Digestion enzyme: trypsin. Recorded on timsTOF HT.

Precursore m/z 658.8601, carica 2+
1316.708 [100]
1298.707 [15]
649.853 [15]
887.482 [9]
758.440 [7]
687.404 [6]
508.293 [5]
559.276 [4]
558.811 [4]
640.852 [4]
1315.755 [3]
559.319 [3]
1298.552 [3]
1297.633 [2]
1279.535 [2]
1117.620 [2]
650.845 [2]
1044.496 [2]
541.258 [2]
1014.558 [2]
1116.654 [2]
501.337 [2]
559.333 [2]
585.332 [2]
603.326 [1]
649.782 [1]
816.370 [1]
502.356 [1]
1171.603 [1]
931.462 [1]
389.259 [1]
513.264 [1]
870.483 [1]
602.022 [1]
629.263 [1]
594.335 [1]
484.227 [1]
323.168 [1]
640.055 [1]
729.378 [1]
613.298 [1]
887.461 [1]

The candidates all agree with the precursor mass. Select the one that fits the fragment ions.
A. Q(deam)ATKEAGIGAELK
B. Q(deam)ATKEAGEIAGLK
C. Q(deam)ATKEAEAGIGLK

(B)

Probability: 0.98
Peaks accounted for: 501.337 [y5], 508.293 [y10²⁺], 541.258 [b5-H2O], 558.811 [y11²⁺], 559.276 [b5], 585.332 [y12-H2O²⁺], 594.335 [y12²⁺], 649.853 [prec-H2O²⁺], 687.404 [y7], 758.440 [y8], 816.370 [b8], 887.482 [y9], 1316.708 [prec]